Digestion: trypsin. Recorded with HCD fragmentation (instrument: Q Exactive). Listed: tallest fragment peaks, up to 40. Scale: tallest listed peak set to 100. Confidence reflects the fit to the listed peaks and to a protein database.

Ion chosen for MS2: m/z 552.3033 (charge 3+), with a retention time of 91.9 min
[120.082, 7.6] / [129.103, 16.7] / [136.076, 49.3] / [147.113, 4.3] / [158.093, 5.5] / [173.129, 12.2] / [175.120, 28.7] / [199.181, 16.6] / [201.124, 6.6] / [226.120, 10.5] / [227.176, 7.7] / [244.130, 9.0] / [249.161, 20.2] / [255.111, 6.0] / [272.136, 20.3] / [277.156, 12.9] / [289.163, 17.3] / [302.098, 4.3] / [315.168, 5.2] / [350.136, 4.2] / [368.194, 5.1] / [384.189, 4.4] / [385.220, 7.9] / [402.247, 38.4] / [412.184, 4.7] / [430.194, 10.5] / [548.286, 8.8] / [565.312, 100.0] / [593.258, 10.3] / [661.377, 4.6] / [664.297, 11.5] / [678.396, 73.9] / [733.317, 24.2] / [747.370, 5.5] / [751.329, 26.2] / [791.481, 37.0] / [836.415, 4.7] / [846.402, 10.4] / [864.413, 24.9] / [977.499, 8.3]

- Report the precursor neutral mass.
  Computed: 1653.888 Da. Method: (m/z − 1.00728) × 3.

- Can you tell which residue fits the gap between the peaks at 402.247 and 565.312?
  The peaks are 163.065 apart, matching tyrosine (Y) with residue mass 163.063.

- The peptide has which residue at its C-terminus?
  Arginine (R)

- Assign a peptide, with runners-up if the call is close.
  KDADYASILLYLNR
Reliability: almost certain, 99%

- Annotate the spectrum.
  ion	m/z
imm Y	136.076
y1-NH3	158.093
internal SI-CO	173.129
y1	175.120
internal IL-CO	199.181
internal SI	201.124
b2-H2O	226.120
internal IL	227.176
b2	244.130
internal LY-CO	249.161
y2-NH3	272.136
internal LY	277.156
y2	289.163
internal DAD	302.098
b3	315.168
internal ADY	350.136
y3-NH3	385.220
y3	402.247
b4-H2O	412.184
b4	430.194
y4-NH3	548.286
y4	565.312
b5	593.258
b6	664.297
y5	678.396
b7-H2O	733.317
b7	751.329
y6	791.481
a8	836.415
b8-H2O	846.402
b8	864.413
b9	977.499

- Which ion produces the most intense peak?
  The identity of the m/z 565.312 peak is y4: the last 4 residues (YLNR), charge 1+.

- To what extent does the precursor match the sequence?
  The calculated m/z equals 552.2982; accordingly, the error equals +9.3 ppm.

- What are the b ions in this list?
  b2, b3, b4, b5, b6, b7, b8 and b9.

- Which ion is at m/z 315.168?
  Peak at m/z 315.168, assigned b3: the first 3 residues (KDA), charge 1+.